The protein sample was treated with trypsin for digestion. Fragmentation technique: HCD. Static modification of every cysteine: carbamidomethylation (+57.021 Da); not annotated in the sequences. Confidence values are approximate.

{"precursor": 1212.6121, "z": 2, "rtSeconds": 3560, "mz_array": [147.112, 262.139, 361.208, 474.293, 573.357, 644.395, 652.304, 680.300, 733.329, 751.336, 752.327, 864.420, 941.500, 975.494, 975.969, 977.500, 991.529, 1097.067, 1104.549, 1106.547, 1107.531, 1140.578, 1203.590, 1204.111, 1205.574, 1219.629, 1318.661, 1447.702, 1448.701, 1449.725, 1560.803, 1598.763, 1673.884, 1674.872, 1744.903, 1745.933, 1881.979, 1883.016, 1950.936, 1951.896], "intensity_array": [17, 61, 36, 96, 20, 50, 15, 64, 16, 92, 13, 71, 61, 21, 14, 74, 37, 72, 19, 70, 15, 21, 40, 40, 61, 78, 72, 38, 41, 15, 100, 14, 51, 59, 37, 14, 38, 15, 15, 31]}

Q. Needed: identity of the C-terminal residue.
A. That is lysine (K).

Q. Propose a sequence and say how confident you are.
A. GSSPDVHALLEITEESDAVLVDK, 0.99

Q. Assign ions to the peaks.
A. 1560.80 y14; 474.29 y4; 751.34 b8; 1219.63 b12; 977.50 b10; 1318.66 y12; 1097.07 y20(2+); 864.42 b9; 1106.55 b11; 680.30 b7; 1205.57 y11; 941.50 y17(2+); 262.14 y2; 1673.88 y15; 644.40 y6; 1448.70 y13 isotope; 1203.59 precursor-18(2+); 1204.11 precursor-17(2+); 1881.98 y17; 1447.70 y13; 1744.90 y16; 361.21 y3; 1140.58 y21(2+); 975.49 y9; 573.36 y5; 1104.55 y10; 147.11 y1; 733.33 b8-18; 1449.73 b14; 652.30 a7; 1950.94 b19; 975.97 b19(2+)

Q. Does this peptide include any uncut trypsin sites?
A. Missed sites: 0.